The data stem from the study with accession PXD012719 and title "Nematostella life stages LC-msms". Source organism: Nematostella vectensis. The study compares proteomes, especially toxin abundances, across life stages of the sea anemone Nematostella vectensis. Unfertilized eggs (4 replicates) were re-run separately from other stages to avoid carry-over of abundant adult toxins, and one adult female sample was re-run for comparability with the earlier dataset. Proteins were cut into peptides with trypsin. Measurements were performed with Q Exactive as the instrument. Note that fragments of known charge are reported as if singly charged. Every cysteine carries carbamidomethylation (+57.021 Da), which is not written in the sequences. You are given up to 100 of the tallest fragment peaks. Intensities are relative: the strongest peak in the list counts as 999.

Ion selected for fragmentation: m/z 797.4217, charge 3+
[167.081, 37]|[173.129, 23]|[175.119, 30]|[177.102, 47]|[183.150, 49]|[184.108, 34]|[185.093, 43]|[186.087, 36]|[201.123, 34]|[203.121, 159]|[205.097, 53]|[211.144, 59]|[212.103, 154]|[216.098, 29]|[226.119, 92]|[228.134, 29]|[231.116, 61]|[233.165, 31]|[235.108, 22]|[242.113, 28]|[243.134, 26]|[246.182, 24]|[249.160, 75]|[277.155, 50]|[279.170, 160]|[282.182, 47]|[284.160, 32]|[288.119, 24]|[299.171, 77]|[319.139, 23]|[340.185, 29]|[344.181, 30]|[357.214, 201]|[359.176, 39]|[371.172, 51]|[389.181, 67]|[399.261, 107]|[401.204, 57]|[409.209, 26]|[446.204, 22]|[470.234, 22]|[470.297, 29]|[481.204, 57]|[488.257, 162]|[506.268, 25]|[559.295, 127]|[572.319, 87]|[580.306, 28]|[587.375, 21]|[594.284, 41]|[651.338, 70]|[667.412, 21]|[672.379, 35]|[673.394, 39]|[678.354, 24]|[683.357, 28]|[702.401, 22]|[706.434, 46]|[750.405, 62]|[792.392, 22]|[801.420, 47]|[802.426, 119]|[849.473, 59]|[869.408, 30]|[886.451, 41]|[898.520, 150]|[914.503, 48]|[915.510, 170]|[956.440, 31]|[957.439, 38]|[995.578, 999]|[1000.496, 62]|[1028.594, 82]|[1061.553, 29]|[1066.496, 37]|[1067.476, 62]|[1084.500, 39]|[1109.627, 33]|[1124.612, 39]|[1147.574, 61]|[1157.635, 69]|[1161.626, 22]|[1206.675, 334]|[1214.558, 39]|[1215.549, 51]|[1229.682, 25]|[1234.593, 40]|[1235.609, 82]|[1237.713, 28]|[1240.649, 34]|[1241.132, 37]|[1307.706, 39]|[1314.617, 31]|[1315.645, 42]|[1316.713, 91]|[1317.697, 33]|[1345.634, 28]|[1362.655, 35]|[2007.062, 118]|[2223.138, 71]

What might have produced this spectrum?
GFTTVTELAYTPNPPVDEIVVK
Conf.: confident, 99%

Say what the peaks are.
246.182 is y2 +VK, 173.129 is y3++ +V, 587.375 is y5 +EI, 702.401 is y6 +D, 898.520 is y8 +PV, 995.578 is y9 +P, 1109.627 is y10 +N, 1206.675 is y11 +P, 1307.706 is y12 +T, 205.097 is b2 +GF, 506.268 is b5 +TTV, 389.181 is b4-H2O, 488.257 is b5-H2O, 177.102 is a2, 344.181 is internal TEL, 409.209 is internal PPVD, 651.338 is internal PPVDEI

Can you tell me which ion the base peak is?
The identity of the m/z 995.578 peak is y9: the last 9 residues (PPVDEIVVK), charge 1+.

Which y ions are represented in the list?
y2, y3, y5, y6, y8, y9, y10, y11 and y12.